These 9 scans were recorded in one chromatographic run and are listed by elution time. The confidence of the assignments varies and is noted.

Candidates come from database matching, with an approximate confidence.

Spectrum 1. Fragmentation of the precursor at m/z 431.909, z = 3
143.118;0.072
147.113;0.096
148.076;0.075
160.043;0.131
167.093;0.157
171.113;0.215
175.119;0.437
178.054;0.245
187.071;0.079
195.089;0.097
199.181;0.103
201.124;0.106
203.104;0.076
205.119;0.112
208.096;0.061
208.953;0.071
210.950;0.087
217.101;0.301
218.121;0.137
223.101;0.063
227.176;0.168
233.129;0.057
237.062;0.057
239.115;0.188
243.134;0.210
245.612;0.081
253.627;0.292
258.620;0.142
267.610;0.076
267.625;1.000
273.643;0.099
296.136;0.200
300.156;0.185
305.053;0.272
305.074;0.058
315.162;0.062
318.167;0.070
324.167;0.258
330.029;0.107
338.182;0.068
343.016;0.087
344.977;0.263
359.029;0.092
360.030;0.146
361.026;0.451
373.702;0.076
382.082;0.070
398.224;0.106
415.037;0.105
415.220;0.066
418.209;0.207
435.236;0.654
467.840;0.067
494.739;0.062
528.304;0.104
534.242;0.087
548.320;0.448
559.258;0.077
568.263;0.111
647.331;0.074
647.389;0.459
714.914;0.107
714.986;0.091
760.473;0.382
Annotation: y1 175.119, y3++ 218.121, b2 239.115, b4-H2O++ 258.620, b4++ 267.625, internal TH[Carbamidomethyl] 296.136, b5-H2O++ 315.162, b5++ 324.167, y2 338.182, b6++ 373.702, y9+++ 398.224, y3-NH3 418.209, y3 435.236, y8++ 528.304, b4 534.242, y4 548.320, b5 647.331, y5 647.389, y6 760.473
Peptide call: THTH[Carbamidomethyl]IVIPYR
Certainty: tentative, 60%
Also possible: TH[Carbamidomethyl]THIVIPYR (doubtful, 10%)

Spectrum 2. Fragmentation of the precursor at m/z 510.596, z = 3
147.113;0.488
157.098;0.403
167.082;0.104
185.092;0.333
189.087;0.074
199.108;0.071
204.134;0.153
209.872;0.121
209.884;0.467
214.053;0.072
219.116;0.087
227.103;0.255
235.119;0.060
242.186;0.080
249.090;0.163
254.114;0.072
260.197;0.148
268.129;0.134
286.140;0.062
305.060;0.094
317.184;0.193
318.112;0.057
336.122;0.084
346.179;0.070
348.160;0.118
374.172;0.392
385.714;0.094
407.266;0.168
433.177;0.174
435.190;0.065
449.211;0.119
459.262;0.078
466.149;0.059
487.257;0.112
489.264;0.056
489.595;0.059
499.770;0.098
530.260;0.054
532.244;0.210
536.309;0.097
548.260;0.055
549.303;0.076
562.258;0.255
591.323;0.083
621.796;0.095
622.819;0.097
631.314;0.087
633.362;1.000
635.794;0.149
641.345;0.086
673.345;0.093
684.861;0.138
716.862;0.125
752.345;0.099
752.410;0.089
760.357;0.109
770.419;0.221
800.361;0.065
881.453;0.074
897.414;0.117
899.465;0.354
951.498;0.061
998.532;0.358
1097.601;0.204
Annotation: y1 147.113, a2 157.098, b2-H2O 167.082, b2 185.092, internal ST 189.087, internal PE-CO 199.108, y3++ 204.134, internal PE 227.103, internal HP 235.119, y2-H2O 242.186, internal TM[Oxidation] 249.090, y2 260.197, b3-H2O 268.129, b3 286.140, y5++ 317.184, internal STM[Oxidation]-H2O 318.112, internal STM[Oxidation] 336.122, internal M[Oxidation]VV 346.179, internal TM[Oxidation]V 348.160, internal PEF 374.172, y6++ 385.714, y3 407.266, b4 433.177, internal STM[Oxidation]V 435.190, b8++ 449.211, internal PEFL 487.257, precursor-CH4SO+++ 489.264, precursor-CH4SO+++ 13C 489.595, y8++ 499.770, b5 532.244, y4 536.309, y9++ 549.303, b10++ 562.258, y10++ 622.819, b6 631.314, y5 633.362, b11++ 635.794, y11-CH4SO++ 641.345, y11++ 673.345, y12-CH4SO++ 684.861, y12++ 716.862, y6-H2O 752.410, b7 760.357, y6 770.419, y7-H2O 881.453, b8 897.414, y7 899.465, y8 998.532, y9 1097.601
Peptide call: PSTM[Oxidation]VVEHPEFLK
Certainty: confident, 99%
Also possible: none
PTMs: oxidation on M4
Bond coverage: 12 of 12

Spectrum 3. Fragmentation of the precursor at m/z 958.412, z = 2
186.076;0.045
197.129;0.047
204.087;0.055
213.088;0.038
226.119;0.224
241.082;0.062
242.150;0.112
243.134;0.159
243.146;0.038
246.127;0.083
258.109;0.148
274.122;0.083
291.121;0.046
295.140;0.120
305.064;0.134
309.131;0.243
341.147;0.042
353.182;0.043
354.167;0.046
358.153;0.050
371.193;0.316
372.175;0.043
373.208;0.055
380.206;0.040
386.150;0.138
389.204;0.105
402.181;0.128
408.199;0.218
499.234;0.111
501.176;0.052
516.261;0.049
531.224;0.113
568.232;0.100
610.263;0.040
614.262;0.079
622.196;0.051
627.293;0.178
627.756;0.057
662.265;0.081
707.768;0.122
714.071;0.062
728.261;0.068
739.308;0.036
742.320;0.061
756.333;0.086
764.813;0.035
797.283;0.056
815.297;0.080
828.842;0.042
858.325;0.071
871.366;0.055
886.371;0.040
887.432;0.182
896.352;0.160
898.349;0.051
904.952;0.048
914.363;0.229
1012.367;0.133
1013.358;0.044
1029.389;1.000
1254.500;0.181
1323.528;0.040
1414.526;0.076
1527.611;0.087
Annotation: internal DP 213.088, internal PQ 226.119, internal LQ 242.150, y2-H2O 243.134, internal C[Carbamidomethyl]L-CO 246.127, internal QE 258.109, internal C[Carbamidomethyl]L 274.122, b3-H2O 291.121, b3 309.131, internal DPQ 341.147, y3-H2O 371.193, y3-NH3 372.175, a4 380.206, internal PQC[Carbamidomethyl] 386.150, y3 389.204, internal QC[Carbamidomethyl]L 402.181, b4 408.199, internal PQC[Carbamidomethyl]L 499.234, internal DPQC[Carbamidomethyl] 501.176, internal C[Carbamidomethyl]LQE 531.224, b5 568.232, internal PQC[Carbamidomethyl]LQ 627.293, b11++ 627.756, b12++ 707.768, b6 728.261, internal PQC[Carbamidomethyl]LQE 756.333, b7-H2O 797.283, b7 815.297, a8 886.371, y7 887.432, b8-H2O 896.352, b8 914.363, b9-NH3 1012.367, b9 1029.389, b11 1254.500, b12 1414.526, b13 1527.611
Peptide call: NGHVC[Carbamidomethyl]C[Carbamidomethyl]SVDPQC[Carbamidomethyl]LQEL
Certainty: leaning, 75%
Also possible: none

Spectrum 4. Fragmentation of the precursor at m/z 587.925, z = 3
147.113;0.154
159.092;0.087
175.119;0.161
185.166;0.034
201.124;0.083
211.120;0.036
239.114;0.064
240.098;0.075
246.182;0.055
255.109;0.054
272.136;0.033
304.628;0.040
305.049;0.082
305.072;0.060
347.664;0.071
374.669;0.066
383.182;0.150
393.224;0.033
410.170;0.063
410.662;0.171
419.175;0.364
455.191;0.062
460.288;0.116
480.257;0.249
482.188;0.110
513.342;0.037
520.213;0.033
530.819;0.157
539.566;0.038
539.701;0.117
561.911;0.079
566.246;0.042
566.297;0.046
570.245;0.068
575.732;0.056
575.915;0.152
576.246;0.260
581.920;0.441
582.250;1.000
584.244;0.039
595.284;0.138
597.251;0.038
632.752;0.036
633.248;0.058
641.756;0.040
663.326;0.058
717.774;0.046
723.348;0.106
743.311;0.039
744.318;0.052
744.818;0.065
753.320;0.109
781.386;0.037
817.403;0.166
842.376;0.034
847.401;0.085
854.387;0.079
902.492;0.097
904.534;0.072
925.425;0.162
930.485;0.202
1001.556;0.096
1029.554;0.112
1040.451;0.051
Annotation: y1 175.119, b2-H2O 239.114, b2-NH3 240.098, y3 393.224, b4-NH3 455.191, y4 480.257, y9++ 539.701, precursor-H2O+++ 581.920, precursor-NH3+++ 582.250, y5 595.284, y6 723.348, y13-H2O++ 744.318, y13-NH3++ 744.818, y13++ 753.320, y7 854.387, y8 925.425
Peptide call: QQSQVLDAMQDSFAR with a calcium ion in place of two protons (+37.947 Da) (unlocalised)
Certainty: fairly confident, 90%
Also possible: none

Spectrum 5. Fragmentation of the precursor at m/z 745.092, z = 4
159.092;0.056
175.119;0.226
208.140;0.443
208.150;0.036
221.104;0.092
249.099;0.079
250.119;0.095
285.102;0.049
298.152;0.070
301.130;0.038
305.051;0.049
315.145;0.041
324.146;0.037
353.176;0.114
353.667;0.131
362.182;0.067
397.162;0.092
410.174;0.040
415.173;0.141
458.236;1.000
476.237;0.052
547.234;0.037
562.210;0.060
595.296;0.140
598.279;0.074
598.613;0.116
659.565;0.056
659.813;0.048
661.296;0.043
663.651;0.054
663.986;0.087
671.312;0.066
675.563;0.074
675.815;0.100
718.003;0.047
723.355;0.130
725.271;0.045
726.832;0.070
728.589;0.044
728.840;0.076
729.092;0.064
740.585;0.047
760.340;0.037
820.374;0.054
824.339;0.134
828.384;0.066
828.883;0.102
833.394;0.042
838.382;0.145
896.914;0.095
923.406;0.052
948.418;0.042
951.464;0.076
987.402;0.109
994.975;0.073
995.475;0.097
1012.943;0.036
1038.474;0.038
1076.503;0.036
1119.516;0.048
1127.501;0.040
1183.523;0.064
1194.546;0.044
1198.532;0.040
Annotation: imm. W 159.092, y1 175.119, a2 250.119, internal HM[Oxidation] 285.102, y5++ 298.152, internal YH 301.130, internal WQ 315.145, internal HW 324.146, y6-H2O++ 353.176, y6-NH3++ 353.667, y6++ 362.182, b3-H2O 397.162, internal M[Oxidation]YV 410.174, b3 415.173, y4 458.236, y8++ 476.237, internal HM[Oxidation]YV 547.234, b4 562.210, y5 595.296, y14+++ 598.279, y14+++ 13C 598.613, y16+++ 663.651, y16+++ 13C 663.986, y11++ 671.312, y17+++ 718.003, y6 723.355, b5 725.271, y12-NH3++ 726.832, precursor-CH4SO++++ 728.589, precursor-CH4SO++++ 13C 728.840, precursor-CH4SO++++ 13C2 729.092, b6-CH4SO 760.340, y7-H2O 820.374, b6 824.339, y13++ 828.384, y13++ 13C 828.883, y7 838.382, y14++ 896.914, b7-CH4SO 923.406, b14++ 948.418, y8 951.464, b7 987.402, y16++ 994.975, y16++ 13C 995.475, b15++ 1012.943, y17++ 1076.503, b9 1183.523, y10 1194.546
Peptide call: NYHM[Oxidation]YVYPVHWQFNELDQHPADR picked at isotope +2
Certainty: confident, 99%
Also possible: none
PTMs: oxidation on M4
Bond coverage: 16 of 22

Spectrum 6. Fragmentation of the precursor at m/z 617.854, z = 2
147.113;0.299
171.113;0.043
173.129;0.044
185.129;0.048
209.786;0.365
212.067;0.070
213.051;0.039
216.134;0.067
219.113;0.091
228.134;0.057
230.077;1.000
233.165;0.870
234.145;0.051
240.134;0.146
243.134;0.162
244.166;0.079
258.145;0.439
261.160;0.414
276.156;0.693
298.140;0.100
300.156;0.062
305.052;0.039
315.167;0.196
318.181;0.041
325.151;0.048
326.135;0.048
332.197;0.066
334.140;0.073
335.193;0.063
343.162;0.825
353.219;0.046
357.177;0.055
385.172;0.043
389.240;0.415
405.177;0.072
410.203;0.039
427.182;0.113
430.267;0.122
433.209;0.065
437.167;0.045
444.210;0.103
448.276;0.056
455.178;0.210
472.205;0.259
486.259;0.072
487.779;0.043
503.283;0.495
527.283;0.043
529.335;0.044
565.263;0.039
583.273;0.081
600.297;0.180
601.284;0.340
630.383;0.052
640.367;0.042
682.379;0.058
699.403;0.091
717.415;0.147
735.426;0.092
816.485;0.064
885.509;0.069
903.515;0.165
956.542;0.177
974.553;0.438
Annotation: no assignments
Peptide call: unidentified

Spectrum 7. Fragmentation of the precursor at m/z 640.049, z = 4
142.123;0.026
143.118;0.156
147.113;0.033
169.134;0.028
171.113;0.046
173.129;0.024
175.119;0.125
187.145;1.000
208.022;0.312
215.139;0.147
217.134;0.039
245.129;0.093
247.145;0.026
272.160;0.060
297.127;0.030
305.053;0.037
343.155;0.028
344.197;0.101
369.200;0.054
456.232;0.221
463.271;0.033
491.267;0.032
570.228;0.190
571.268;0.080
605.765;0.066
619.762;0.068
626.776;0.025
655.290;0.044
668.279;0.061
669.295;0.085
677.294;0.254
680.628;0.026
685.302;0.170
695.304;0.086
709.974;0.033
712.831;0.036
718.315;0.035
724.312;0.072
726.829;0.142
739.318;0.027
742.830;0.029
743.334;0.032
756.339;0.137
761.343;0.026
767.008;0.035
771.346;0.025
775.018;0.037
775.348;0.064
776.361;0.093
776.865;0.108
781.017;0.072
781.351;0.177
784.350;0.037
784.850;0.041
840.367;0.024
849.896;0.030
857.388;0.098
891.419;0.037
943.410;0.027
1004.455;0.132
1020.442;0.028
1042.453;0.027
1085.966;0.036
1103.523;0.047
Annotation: y1 175.119, y3 369.200, y4 456.232, y14++ 742.830, y14++ 13C 743.334, b23+++ 775.348, b16-NH3++ 776.865, y8-NH3 840.367, b17++ 849.896, y8 857.388
Peptide call: EEKADSVAGAIQSDPAEGSQESHGR picked at isotope +2
Certainty: tentative, 40%
Also possible: none

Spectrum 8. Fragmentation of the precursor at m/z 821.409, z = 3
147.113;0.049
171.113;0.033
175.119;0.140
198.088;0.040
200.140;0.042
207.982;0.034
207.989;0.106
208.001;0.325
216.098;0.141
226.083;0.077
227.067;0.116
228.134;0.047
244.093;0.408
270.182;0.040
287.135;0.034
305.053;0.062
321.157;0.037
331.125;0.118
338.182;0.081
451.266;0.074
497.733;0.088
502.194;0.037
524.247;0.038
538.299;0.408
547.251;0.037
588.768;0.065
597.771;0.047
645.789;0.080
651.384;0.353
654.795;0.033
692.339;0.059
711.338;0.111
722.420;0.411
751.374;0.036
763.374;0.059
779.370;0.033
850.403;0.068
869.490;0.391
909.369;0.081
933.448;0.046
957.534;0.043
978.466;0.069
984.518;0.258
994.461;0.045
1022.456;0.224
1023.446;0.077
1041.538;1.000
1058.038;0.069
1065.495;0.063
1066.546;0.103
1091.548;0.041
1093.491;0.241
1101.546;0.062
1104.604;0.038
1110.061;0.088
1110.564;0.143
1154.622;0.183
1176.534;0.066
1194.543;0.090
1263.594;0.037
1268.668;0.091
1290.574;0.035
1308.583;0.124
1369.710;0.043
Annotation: internal LG 171.113, y1 175.119, internal NL-CO 200.140, a2 216.098, b2-H2O 226.083, b2-NH3 227.067, internal NL 228.134, b2 244.093, internal ATN 287.135, y2-NH3 321.157, b3 331.125, y2 338.182, y3 451.266, internal SH[Carbamidomethyl]EI 524.247, y4 538.299, b10++ 547.251, b11-H2O++ 588.768, b11++ 597.771, b12-H2O++ 645.789, y5 651.384, b12++ 654.795, internal PASH[Carbamidomethyl]EI 692.339, b13++ 711.338, y6 722.420, y7 869.490, b8 909.369, y8 984.518, a9 994.461, b9 1022.456, y9 1041.538, y19-NH3++ 1058.038, a10 1065.495, y19++ 1066.546, b10 1093.491, y20-NH3++ 1101.546, y20++ 1110.061, y20++ 13C 1110.564, y10 1154.622, b11-H2O 1176.534, b11 1194.543, y11 1268.668, b12-H2O 1290.574, b12 1308.583, y12 1369.710
Peptide call: DQSPASH[Carbamidomethyl]EIATNLGDFAISLYR
Certainty: tentative, 60%
Also possible: DQSPASHE[Carbamidomethyl]IATNLGDFAISLYR (doubtful, 15%)

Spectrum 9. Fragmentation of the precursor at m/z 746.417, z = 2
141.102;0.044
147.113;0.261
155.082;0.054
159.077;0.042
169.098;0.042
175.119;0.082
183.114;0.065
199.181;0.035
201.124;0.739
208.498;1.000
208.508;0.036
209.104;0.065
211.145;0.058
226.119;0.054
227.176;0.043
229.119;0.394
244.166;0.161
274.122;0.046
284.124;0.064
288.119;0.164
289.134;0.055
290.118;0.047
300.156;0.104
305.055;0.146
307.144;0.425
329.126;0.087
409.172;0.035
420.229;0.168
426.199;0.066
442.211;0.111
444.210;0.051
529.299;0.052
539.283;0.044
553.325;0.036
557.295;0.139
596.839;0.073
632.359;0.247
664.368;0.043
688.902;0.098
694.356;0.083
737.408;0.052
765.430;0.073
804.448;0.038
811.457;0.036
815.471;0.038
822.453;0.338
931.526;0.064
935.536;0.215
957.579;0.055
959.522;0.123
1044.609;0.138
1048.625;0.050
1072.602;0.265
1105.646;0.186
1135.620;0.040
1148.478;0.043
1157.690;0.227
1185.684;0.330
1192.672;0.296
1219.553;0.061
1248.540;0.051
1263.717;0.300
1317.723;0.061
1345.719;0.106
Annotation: no assignments
Peptide call: none found

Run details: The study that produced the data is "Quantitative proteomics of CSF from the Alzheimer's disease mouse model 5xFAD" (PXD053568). The biological material was derived from Mus musculus. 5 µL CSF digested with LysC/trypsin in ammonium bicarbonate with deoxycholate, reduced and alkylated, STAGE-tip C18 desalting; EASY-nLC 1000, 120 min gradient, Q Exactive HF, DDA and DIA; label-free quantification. The sample: material: cerebrospinal fluid. Protease: trypsin. Acquisition details: instrument Q Exactive HF, fragmentation HCD.